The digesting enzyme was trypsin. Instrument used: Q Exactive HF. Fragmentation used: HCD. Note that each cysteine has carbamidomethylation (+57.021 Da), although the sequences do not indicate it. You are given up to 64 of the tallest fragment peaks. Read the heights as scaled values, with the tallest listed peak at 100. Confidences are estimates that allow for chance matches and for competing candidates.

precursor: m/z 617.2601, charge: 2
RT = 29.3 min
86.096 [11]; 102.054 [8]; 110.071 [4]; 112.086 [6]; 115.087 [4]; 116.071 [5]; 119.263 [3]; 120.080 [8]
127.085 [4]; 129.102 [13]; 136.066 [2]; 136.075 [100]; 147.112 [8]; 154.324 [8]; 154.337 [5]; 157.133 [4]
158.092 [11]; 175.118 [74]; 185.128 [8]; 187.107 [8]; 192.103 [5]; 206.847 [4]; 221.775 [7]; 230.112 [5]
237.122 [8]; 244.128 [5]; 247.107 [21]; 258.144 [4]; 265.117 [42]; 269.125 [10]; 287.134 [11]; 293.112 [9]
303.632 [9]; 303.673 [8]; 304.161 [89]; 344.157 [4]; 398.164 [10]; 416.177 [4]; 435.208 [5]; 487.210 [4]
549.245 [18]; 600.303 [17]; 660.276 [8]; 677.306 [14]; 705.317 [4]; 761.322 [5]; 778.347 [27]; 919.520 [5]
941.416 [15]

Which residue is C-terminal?
Arginine, R.

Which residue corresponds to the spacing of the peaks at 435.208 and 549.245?
For a gap of 114.037, the match is asparagine (N), with residue mass 114.043.

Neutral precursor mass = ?
1232.506 Da, from (m/z − 1.00728) × 2.

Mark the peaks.
  102.054 a1
  112.086 R-NH3 immonium
  136.075 Y immonium
  158.092 y1-NH3
  175.118 y1
  230.112 internal-TQ
  265.117 a2
  287.134 y2-NH3
  293.112 b2
  304.161 y2
  344.157 internal-TQN
  435.208 y3
  549.245 y4
  660.276 y5-NH3
  677.306 y5
  761.322 y6-NH3
  778.347 y6
  941.416 y7

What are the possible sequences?
EYYTQNMER (99%)

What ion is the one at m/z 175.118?
The peak at m/z 175.118 is the ion y1, which here means the last residue (R), charge 1+.

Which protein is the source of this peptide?
Pre-mRNA-splicing factor RBM22 (RBM22, Q9NW64, Homo sapiens), residues 115 to 123.

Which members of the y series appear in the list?
y1, y2, y3, y4, y5, y6 and y7.